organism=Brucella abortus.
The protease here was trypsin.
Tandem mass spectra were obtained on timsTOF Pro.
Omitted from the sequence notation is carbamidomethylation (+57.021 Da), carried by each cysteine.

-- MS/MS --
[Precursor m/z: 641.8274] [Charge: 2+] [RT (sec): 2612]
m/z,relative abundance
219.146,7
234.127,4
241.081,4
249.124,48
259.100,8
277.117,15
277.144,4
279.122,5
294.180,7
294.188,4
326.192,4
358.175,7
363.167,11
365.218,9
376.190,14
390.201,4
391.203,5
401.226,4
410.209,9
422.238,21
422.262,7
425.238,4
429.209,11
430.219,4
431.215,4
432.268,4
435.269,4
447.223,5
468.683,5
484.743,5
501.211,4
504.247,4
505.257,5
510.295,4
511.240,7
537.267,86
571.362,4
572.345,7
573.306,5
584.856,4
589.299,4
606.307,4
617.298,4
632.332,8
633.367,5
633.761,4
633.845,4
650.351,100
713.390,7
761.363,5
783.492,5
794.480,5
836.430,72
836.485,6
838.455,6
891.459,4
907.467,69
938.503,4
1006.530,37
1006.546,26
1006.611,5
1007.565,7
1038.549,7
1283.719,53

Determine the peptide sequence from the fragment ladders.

The precursor appears at m/z 641.8274 with charge 2+; its neutral mass is 1281.640 Da.

y ladder, read from the C-terminal end, beginning with water plus a proton (19.018):
y2 294.180: +275.162 = a gap that could be F + K
y3 365.218: +71.038 = A
y4 422.238: +57.020 = G
y5 537.267: +115.029 = tentatively D
y6 650.351: +113.084 = L/I
y7 836.430: +186.079 = W
y8 907.467: +71.037 = A
y9 1006.530: +99.063 = V
Gap between the last y ion and the whole peptide (MH+): 276.12 = a gap that could be E + F

Reading from the N-terminal end, the b series starts at a proton (1.007):
b2 277.117: +276.110 = a gap that could be E + F
b3 376.190: +99.073 = V
b4 447.223: +71.033 = A

Result: (276.110 Da)VAWL(115.029 Da)GA(275.162 Da), incomplete where a mass is shown. L stands for leucine or isoleucine, which have the same mass.

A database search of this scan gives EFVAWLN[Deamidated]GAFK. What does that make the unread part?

Gap 276.110 -> EF (276.111)
Gap 115.029 -> N[Deamidated] (115.027)
Gap 275.162 -> FK (275.163)
Calculated mass 1281.639 Da; observed 1281.640 Da.

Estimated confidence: confident, 99%
Assignments:
294.180	y(2)+
365.218	y(3)+
422.238	y(4)+
537.267	y(5)+
650.351	y(6)+
836.430	y(7)+
907.467	y(8)+
1006.530	y(9)+
277.117	b(2)+
376.190	b(3)+
447.223	b(4)+
410.209	y(7)-NH3++
358.175	b(3)-H2O+
429.209	b(4)-H2O+
249.124	a(2)+